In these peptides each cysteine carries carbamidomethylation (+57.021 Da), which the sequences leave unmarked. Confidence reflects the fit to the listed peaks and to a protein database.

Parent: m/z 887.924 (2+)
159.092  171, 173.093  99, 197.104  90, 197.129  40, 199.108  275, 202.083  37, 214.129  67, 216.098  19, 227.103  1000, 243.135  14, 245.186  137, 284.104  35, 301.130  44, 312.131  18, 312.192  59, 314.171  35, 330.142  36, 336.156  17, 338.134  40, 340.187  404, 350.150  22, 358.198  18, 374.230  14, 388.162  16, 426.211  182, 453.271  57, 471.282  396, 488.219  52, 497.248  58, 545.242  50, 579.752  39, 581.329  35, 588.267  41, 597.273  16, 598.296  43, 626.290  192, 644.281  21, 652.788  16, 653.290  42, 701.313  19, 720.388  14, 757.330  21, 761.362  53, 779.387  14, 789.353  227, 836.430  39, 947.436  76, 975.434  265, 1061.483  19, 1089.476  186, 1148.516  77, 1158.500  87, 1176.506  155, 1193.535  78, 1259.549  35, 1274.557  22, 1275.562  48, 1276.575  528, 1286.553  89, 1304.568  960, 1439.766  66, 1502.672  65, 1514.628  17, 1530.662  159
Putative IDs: {"GRPDAEYWNSQPEIL": "99%"}
Modifications: none | Formula: C79H115N21O26 | Cleavages seen: 11 of 14 | Precursor neutral mass: 1773.833 Da | Stretches of unproven order: G1-R2, P3-D4
Labelled peaks:
159.092  171 immonium W, 173.093  99 ?, 197.104  90 b2-17, 197.129  40 ?, 199.108  275 internal-PE-28, 202.083  37 internal-NS, 214.129  67 b2, 216.098  19 internal-SQ, 227.103  1000 internal-PE, 243.135  14 internal-EI, 245.186  137 y2, 284.104  35 ?, 301.130  44 internal-WN, 312.131  18 internal-NSQ-18, 312.192  59 ?, 314.171  35 ?, 330.142  36 internal-NSQ, 336.156  17 ?, 338.134  40 ?, 340.187  404 internal-PEI, 350.150  22 internal-YW, 358.198  18 ?, 374.230  14 y3, 388.162  16 internal-WNS, 426.211  182 b4, 453.271  57 y4-18, 471.282  396 y4, 488.219  52 b8(2+), 497.248  58 b5, 545.242  50 b9(2+), 579.752  39 b10-18(2+), 581.329  35 y5-18, 588.267  41 ?, 597.273  16 ?, 598.296  43 a6, 626.290  192 b6, 644.281  21 ?, 652.788  16 b11(2+), 653.290  42 ?, 701.313  19 b12(2+), 720.388  14 ?, 757.330  21 ?, 761.362  53 a7, 779.387  14 ?, 789.353  227 b7, 836.430  39 ?, 947.436  76 a8, 975.434  265 b8, 1061.483  19 a9, 1089.476  186 b9, 1148.516  77 a10, 1158.500  87 b10-18, 1176.506  155 b10, 1193.535  78 ?, 1259.549  35 ?, 1274.557  22 ?, 1275.562  48 ?, 1276.575  528 a11, 1286.553  89 b11-18, 1304.568  960 b11, 1439.766  66 ?, 1502.672  65 a13, 1514.628  17 ?, 1530.662  159 b13

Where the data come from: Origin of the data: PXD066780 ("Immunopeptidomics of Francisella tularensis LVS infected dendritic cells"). Protease: none. The data come from Q Exactive.